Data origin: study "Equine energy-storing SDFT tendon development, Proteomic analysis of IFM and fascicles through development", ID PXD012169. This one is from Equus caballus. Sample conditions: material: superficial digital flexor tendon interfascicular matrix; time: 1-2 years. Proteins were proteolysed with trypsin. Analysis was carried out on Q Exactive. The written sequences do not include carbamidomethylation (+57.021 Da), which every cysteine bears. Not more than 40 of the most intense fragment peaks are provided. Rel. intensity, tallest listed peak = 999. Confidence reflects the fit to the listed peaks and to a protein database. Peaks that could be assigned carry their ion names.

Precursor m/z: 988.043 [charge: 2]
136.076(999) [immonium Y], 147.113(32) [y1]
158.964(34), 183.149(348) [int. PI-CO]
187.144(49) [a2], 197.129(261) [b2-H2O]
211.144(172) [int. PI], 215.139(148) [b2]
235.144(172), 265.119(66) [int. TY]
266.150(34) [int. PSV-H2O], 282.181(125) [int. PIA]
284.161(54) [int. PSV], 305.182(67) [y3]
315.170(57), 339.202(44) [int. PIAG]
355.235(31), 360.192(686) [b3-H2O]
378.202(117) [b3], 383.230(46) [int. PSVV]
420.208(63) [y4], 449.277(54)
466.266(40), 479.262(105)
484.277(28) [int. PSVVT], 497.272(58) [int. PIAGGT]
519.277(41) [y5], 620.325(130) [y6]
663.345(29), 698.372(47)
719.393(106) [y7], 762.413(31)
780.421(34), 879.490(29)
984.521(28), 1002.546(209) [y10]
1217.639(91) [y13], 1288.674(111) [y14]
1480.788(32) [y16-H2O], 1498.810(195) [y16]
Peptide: ITYVPIAGGTPSVVTVDGTK
Probability: 99%
Mods: none | Elemental formula: C89H147N21O29 | Explained intensity: 86% | Protein match: Tenascin (TNC, A0A3Q2HD92) | Location: 1925-1944 | Taxon: Equus caballus | Stretches of unproven order: I1-T2, P5-I6, G8-T10, P11-V13, G18-T19